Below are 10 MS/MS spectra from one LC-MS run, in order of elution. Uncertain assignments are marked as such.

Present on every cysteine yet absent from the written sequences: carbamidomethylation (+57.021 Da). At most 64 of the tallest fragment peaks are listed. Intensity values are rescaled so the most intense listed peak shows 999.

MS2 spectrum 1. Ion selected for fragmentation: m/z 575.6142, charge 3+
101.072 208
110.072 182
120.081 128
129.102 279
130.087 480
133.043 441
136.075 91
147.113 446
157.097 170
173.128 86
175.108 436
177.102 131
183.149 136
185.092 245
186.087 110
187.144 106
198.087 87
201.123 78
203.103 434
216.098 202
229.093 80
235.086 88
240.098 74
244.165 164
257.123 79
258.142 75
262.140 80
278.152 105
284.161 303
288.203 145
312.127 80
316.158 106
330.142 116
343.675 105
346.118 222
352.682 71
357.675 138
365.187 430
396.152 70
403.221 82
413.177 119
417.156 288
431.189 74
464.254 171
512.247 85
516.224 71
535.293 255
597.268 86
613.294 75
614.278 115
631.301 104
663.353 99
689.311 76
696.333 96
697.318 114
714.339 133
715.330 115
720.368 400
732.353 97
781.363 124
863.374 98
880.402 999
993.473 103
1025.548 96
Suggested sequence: TTVTNNTICGQAVSMK (confidence 0.99)
Specificity: one end was not made by the enzyme
Fragment assignments:
  147.113 y1
  278.152 y2
  365.187 y3
  464.254 y4
  535.293 y5
  663.353 y6
  720.368 y7
  880.402 y8
  993.473 y9
  203.103 b2
  403.221 b4
  631.301 b6
  732.353 b7
  129.102 y1-H2O
  130.087 y1-NH3
  863.374 y8-NH3
  185.092 b2-H2O
  284.161 b3-H2O
  613.294 b6-H2O
  614.278 b6-NH3
  714.339 b7-H2O
  715.330 b7-NH3
  175.108 a2
  173.128 int. TV-CO
  186.087 int. GQ
  198.087 int. TN-H2O
  201.123 int. TV
  216.098 int. TN
  229.093 int. NN
  257.123 int. GQA
  330.142 int. TNN
  346.118 int. CGQ
  417.156 int. CGQA
  431.189 int. TNNT
  101.072 imm(Q)
  133.043 imm(C(cam))

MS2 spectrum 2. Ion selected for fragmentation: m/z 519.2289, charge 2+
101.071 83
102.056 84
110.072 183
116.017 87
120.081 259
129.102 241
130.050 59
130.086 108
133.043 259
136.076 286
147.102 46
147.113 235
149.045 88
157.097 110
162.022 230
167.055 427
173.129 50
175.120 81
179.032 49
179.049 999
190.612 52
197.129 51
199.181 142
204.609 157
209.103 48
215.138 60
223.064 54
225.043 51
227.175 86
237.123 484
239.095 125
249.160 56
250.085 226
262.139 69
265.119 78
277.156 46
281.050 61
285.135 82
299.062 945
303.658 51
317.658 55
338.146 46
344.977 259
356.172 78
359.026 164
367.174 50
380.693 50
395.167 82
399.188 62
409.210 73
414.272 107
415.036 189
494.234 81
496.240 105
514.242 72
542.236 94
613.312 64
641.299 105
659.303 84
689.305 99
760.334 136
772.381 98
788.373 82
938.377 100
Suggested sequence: VGEAHFFAC (confidence 0.99)
Specificity: one end was not made by the enzyme
Fragment assignments:
  179.049 y1
  250.085 y2
  938.377 y8
  157.097 b2
  494.234 b5
  641.299 b6
  788.373 b7
  129.102 a2
  613.312 a6
  338.146 int. EAH
  356.172 int. AHF
  395.167 int. GEAH
  102.056 imm(E)
  110.072 imm(H)
  120.081 imm(F)
  133.043 imm(C(cam))

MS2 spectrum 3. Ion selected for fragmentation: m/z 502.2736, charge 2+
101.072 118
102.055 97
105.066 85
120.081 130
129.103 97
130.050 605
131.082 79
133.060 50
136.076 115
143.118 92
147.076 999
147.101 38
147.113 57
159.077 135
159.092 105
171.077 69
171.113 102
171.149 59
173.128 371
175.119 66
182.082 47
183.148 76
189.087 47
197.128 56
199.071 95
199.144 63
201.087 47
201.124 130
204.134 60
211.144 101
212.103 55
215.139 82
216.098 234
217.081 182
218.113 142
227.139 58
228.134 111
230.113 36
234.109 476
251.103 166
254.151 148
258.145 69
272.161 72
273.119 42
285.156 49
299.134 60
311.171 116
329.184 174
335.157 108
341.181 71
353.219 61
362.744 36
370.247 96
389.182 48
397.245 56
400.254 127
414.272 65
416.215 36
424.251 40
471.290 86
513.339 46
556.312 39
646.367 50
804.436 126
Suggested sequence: ASLGLGGITSQ (confidence 0.99)
Specificity: one end was not made by the enzyme
Fragment assignments:
  147.076 y1
  234.109 y2
  335.157 y3
  159.077 b2
  272.161 b3
  329.184 b4
  556.312 b7
  130.050 y1-NH3
  216.098 y2-H2O
  217.081 y2-NH3
  254.151 b3-H2O
  311.171 b4-H2O
  131.082 a2
  143.118 int. LG-CO
  171.077 int. TS-H2O
  171.113 int. LG
  173.128 int. SL-CO
  189.087 int. TS
  197.128 int. IT-H2O
  201.124 int. SL
  215.139 int. IT
  228.134 int. GLG
  258.145 int. SLG
  285.156 int. GLGG
  101.072 imm(Q)

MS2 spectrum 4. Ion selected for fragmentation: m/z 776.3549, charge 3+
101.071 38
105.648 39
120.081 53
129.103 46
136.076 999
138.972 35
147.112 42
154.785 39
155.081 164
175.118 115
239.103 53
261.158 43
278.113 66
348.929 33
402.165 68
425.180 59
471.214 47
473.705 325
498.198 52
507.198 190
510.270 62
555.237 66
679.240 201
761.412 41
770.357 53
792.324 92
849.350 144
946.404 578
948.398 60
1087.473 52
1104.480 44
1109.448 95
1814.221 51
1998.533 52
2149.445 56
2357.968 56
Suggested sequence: IDQGLNENGYIYPGLGDCGDR picked at isotope +1 (confidence 0.90)
Fragment assignments:
  175.118 y1
  507.198 y4
  679.240 y6
  792.324 y7
  849.350 y8
  425.180 y8(2+)
  946.404 y9
  473.705 y9(2+)
  1109.448 y10
  555.237 y10(2+)
  770.357 b7
  1104.480 b10
  948.398 y17-NH3(2+)
  1087.473 b10-NH3
  155.081 int. PG
  101.071 imm(Q)
  136.076 imm(Y)

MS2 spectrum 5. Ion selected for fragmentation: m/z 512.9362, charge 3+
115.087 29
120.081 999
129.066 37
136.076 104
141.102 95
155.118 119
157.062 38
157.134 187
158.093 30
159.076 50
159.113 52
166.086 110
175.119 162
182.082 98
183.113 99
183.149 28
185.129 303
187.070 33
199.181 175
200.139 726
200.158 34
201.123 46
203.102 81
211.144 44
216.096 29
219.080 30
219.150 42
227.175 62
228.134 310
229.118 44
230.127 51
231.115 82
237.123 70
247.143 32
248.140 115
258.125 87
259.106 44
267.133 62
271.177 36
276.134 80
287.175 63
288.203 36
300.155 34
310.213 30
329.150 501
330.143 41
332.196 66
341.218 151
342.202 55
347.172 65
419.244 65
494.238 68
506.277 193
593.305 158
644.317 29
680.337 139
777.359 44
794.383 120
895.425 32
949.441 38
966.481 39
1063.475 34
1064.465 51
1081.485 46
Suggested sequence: NIIIDATNSSSMLR picked at isotope +2 (confidence 0.99)
Fragment assignments:
  175.119 y1
  288.203 y2
  419.244 y3
  506.277 y4
  593.305 y5
  680.337 y6
  794.383 y7
  895.425 y8
  966.481 y9
  1081.485 y10
  228.134 b2
  341.218 b3
  158.093 y1-NH3
  271.177 y2-NH3
  777.359 y7-NH3
  949.441 y9-NH3
  1063.475 y10-H2O
  1064.465 y10-NH3
  200.139 a2
  300.155 int. IDA
  342.202 int. IID

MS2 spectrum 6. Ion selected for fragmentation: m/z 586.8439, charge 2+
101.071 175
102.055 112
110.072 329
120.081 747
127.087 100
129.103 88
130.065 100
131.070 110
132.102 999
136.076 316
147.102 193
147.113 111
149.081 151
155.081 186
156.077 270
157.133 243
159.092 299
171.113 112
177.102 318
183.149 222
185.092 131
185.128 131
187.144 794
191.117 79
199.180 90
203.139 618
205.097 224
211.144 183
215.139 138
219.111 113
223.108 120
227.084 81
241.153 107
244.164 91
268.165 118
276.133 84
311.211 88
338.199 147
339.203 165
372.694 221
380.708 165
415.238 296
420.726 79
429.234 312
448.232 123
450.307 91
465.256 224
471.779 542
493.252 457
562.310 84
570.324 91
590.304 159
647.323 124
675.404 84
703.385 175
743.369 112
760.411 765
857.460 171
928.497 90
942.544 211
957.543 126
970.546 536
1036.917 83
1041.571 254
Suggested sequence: LGANHPIGPLAL (confidence 0.99)
Specificity: one end was not made by the enzyme
Fragment assignments:
  132.102 y1
  203.139 y2
  171.113 b2
  493.252 b5
  590.304 b6
  703.385 b7
  760.411 b8
  380.708 b8(2+)
  857.460 b9
  429.234 b9(2+)
  970.546 b10
  185.128 y2-H2O
  420.726 b9-NH3(2+)
  465.256 a5
  562.310 a6
  268.165 int. PIG
  339.203 int. GPLA
  110.072 imm(H)

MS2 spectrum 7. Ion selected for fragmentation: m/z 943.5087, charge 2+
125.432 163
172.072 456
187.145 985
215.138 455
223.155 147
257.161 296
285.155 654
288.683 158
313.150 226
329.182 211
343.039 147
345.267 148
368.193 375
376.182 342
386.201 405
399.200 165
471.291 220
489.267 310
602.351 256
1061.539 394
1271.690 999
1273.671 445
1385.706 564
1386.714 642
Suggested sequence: TINGINPISSGDILLNDK picked at isotope +2 (confidence 0.98)
Fragment assignments:
  376.182 y3
  489.267 y4
  602.351 y5
  1061.539 y10
  1271.690 y12
  1385.706 y13
  215.138 b2
  329.182 b3
  386.201 b4
  368.193 b4-H2O
  187.145 a2
  172.072 int. NG
  285.155 int. ING
  399.200 int. NGIN
  1386.714 y13+i

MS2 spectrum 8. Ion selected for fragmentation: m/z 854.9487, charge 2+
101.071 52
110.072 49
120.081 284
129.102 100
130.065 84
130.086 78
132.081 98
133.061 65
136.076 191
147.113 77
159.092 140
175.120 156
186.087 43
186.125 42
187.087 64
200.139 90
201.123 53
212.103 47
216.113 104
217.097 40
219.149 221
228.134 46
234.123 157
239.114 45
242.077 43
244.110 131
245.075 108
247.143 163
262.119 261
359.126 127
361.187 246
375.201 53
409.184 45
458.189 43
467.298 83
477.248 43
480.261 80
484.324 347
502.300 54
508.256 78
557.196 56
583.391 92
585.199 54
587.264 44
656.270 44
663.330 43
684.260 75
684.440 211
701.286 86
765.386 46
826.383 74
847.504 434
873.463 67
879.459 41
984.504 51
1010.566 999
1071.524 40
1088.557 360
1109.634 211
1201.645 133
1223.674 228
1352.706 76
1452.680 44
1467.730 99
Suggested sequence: unassigned

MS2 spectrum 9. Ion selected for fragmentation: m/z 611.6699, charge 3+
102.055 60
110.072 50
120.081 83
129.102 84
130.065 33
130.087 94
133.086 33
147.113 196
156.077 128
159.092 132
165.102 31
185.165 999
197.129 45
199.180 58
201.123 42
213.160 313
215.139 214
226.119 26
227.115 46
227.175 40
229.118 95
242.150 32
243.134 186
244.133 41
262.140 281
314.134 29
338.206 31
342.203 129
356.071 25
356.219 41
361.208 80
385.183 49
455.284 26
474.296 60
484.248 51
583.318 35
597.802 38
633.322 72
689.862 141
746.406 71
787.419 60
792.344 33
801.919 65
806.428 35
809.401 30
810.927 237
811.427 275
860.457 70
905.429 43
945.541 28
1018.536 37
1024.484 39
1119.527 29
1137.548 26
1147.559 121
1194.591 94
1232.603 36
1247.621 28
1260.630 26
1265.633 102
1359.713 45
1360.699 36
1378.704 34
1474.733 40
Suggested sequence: LVEIIAGLNTPTDIVDK, carrying a sodium ion in place of a proton (+21.982 Da) at an undetermined site (confidence 0.90)
Fragment assignments:
  147.113 y1
  262.140 y2
  361.208 y3
  474.296 y4
  809.401 y7
  1024.484 y9
  1194.591 y11
  597.802 y11(2+)
  1265.633 y12
  633.322 y12(2+)
  689.862 y13(2+)
  746.406 y14(2+)
  810.927 y15(2+)
  860.457 y16(2+)
  213.160 b2
  342.203 b3
  455.284 b4
  1359.713 b13
  129.102 y1-H2O
  130.087 y1-NH3
  1247.621 y12-H2O
  1360.699 y13-H2O
  801.919 y15-H2O(2+)
  185.165 a2
  199.180 int. II-CO
  201.123 int. VE-CO
  215.139 int. EI-CO
  227.175 int. II
  229.118 int. VE
  242.150 int. IAG
  243.134 int. EI
  338.206 int. EII-H2O
  356.219 int. EII
  102.055 imm(E)
  811.427 y15(2+)+i

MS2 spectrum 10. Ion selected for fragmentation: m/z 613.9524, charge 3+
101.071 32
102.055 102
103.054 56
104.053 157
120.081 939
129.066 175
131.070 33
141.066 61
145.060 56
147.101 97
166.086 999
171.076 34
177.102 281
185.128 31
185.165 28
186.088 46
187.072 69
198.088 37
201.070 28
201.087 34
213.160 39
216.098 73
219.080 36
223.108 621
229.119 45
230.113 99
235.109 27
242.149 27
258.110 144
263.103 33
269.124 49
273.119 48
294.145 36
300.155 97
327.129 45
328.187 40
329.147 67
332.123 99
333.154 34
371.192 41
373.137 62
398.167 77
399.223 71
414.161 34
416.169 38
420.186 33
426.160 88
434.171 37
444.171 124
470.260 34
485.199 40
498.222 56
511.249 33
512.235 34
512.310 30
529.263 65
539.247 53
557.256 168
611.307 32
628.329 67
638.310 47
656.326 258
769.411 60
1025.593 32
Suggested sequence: AGEADLVIAGGTESMSGAGF (confidence 0.99)
Specificity: one end was not made by the enzyme
Fragment assignments:
  166.086 y1
  223.108 y2
  294.145 y3
  129.066 b2
  258.110 b3
  329.147 b4
  444.171 b5
  557.256 b6
  656.326 b7
  769.411 b8
  333.154 y4-H2O
  420.186 y5-H2O
  426.160 b5-H2O
  539.247 b6-H2O
  638.310 b7-H2O
  101.071 a2
  230.113 a3
  529.263 a6
  628.329 a7
  145.060 int. SG
  185.128 int. IA
  185.165 int. LV-CO
  186.088 int. AGG
  187.072 int. GE
  198.088 int. GGT-H2O
  201.070 int. SM-H2O
  201.087 int. EA
  213.160 int. LV
  216.098 int. GGT
  219.080 int. SM
  229.119 int. DL
  242.149 int. IAG
  273.119 int. SGAG
  300.155 int. ADL
  328.187 int. DLV
  373.137 int. GEAD
  399.223 int. ADLV
  102.055 imm(E)
  104.053 imm(M)
  120.081 imm(F)

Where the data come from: Digest: trypsin. Fragmentation by HCD; spectra measured on Q Exactive HF.